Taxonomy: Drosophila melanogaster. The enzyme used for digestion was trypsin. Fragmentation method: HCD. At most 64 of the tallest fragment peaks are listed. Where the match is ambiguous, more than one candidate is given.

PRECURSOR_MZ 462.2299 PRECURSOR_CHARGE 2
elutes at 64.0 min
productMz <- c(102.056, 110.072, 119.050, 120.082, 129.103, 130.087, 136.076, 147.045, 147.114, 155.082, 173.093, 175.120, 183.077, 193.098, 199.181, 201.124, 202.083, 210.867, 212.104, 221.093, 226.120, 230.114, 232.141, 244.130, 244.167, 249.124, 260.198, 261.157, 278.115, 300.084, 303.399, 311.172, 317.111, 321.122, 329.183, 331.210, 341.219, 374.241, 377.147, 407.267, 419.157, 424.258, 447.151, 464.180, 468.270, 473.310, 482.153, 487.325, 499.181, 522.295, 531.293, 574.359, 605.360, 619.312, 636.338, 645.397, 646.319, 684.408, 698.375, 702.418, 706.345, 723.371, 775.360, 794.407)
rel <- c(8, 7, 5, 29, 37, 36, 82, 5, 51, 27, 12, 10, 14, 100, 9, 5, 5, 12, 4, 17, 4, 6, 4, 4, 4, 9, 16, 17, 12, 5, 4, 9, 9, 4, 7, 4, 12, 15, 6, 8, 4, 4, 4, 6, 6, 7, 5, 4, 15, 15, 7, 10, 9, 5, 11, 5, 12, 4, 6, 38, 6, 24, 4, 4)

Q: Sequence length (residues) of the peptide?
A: A total of 8 residues.

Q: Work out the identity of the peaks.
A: 147.114 y1, 260.198 y2, 407.267 y3, 522.295 y4, 636.338 y5, 723.371 y6, 794.407 y7, 129.103 y1-H2O, 130.087 y1-NH3, 619.312 y5-NH3, 706.345 y6-NH3, 183.077 b2-H2O, 499.181 b5-H2O, 102.056 a1, 173.093 a2, 317.111 internal SND, 377.147 internal NDF, 464.180 internal SNDF, 120.082 F immonium

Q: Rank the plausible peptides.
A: EASNDFIK
Conf.: very high
Another precursor seems to contribute: GYGATVLNK, 2+, precursor 461.76. Ions: 221.093 b2, 261.157 y2, 278.115 b3, 374.241 y3, 473.310 y4, 574.359 y5, 645.397 y6, 702.418 y7